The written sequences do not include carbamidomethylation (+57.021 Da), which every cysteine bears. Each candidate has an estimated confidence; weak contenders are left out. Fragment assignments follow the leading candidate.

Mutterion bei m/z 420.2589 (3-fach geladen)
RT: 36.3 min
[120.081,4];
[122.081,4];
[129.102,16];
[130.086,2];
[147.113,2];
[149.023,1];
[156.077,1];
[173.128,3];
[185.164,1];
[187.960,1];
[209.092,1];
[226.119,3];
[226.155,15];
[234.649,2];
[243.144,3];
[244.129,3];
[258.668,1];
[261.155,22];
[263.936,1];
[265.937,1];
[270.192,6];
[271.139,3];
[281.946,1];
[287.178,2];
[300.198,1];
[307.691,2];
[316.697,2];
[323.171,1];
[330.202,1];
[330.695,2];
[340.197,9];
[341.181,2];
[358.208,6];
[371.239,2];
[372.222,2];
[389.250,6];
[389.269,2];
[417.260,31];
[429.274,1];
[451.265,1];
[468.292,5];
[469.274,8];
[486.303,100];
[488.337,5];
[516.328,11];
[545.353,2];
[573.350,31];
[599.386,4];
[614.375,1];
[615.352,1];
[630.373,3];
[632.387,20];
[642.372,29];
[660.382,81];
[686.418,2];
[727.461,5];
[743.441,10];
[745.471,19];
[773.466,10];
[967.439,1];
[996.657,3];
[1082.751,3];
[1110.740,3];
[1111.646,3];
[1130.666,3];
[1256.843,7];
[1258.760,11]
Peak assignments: imm F at 120.081 | y1-H2O at 129.102 | y1-NH3 at 130.086 | y1 at 147.113 | internal PK at 226.155 | y2-H2O at 243.144 | y2-NH3 at 244.129 | b4²⁺ at 258.668 | y2 at 261.155 | b2 at 270.192 | b5²⁺ at 287.178 | y5²⁺ at 300.198 | b6²⁺ at 330.695 | internal PKN at 340.197 | y3-H2O at 371.239 | y7²⁺ at 372.222 | y3 at 389.250 | a3 at 389.269 | b3 at 417.260 | y4-H2O at 468.292 | y4-NH3 at 469.274 | y4 at 486.303 | a4 at 488.337 | b4 at 516.328 | a5 at 545.353 | b5 at 573.350 | y5 at 599.386 | a6 at 632.387 | b6-H2O at 642.372 | b6 at 660.382 | y6 at 686.418 | y7 at 743.441 | a7 at 745.471 | b7 at 773.466 | precursor at 1258.760
Potential peptides: {"RLFVGSIPKNK": "99%"}
Elemental formula: C58H99N17O14; Calculated monoisotopic mass: 1257.7557 Da; Precursor mass error: -0.7 ppm; Share of listed intensity explained: 86%; Cleavages seen: 9 of 10; Protein match: Heterogeneous nuclear ribonucleoprotein R (HNRNPR, O43390); Position in protein: 247-257; Precursor neutral mass: 1257.755 Da; Order not shown by the fragments: R1-L2

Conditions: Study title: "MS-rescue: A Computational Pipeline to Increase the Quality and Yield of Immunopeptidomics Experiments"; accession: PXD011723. Organism of origin: Homo sapiens. Sample conditions: strain: Jurkat; material: cells; health: T-cell acute lymphoblastic leukemia; treatment: lysis with sodium deoxycholate; dose: 0.25% (w/v); extract: HLA class I immunoprecipitation (W6/32); fraction: pooled odd fractions. Which protease was used? None; the peptides were measured undigested. Run on Orbitrap Fusion Lumos.